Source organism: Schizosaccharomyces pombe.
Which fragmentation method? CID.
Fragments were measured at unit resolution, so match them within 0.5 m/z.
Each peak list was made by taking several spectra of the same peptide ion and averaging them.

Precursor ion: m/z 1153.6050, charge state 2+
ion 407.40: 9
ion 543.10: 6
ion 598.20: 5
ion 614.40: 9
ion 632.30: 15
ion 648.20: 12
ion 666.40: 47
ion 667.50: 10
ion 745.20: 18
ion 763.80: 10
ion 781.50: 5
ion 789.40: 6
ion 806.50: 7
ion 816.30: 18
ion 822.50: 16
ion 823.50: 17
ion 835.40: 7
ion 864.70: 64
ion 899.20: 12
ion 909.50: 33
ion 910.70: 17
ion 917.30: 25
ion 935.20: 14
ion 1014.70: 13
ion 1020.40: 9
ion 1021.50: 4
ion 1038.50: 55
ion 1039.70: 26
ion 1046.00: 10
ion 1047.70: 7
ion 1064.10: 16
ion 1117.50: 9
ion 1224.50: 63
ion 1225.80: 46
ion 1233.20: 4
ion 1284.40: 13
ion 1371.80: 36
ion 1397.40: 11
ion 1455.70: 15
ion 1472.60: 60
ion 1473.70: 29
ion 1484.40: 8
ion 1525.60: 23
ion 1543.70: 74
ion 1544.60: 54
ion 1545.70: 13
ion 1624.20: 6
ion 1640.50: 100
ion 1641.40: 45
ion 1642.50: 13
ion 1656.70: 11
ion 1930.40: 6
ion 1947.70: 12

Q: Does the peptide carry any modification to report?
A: Modifications to report: none.

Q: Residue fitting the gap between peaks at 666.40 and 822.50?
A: Subtraction gives 156.10, which matches the residue mass of arginine (R) (156.10).

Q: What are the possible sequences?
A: GGTFTDAIATFADESRPPIVIK (confidence 99%)

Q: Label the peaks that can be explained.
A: 1640.50 [b16], 1543.70 [y14], 864.70 [y16²⁺], 1224.50 [y11], 1472.60 [y13], 1038.50 [y9], 1544.60 [y14 isotope], 666.40 [y6], 1641.40 [b16 isotope], 1371.80 [y12], 909.50 [y8], 1473.70 [y13 isotope], 1039.70 [y9 isotope], 917.30 [b10-H2O], 1525.60 [y14-H2O], 745.20 [b8-H2O], 816.30 [b9-H2O], 822.50 [y7], 1455.70 [y13-NH3], 632.30 [b7-H2O], 935.20 [b10], 1947.70 [b19], 648.20 [y6-H2O], 1656.70 [y15], 1397.40 [b14], 667.50 [y6 isotope], 1046.00 [y19²⁺], 1020.40 [y9-H2O], 1484.40 [b15], 806.50 [a9]

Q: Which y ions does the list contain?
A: y6, y7, y8, y9, y11, y12, y13, y14, y15, y16 and y19.

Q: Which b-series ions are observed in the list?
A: b10, b14, b15, b16 and b19.

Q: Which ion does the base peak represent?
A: Peak m/z 1640.50 -> b16: the first 16 residues (GGTFTDAIATFADESR), charge 1+.